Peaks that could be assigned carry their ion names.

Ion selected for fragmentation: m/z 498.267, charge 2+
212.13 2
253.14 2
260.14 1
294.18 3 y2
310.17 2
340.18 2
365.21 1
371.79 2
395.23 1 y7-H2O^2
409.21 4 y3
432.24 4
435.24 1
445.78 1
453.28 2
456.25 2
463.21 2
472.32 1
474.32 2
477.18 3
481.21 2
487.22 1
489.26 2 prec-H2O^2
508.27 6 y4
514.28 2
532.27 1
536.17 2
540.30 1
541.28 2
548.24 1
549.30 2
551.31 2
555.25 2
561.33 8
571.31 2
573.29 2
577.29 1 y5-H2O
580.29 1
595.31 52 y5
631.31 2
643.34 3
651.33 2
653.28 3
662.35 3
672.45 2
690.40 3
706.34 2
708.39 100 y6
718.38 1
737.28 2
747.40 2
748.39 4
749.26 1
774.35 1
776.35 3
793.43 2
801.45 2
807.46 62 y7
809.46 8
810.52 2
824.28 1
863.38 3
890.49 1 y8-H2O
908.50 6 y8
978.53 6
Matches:
* STVLSVDFK 99%
Mods: none; Elemental formula: C45H74N10O15; Calculated mass: 994.5335 Da; Matched intensity: 66%; Cleavages seen: 7 of 8; Order taken from the database: F8-K9

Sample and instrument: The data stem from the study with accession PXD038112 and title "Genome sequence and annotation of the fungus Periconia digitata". Species sampled: Periconia digitata. Experimental condition: strain: Y3 (CNCM I-4278); material: mycelium. Digestion protease: trypsin. The peptides were measured on timsTOF Pro.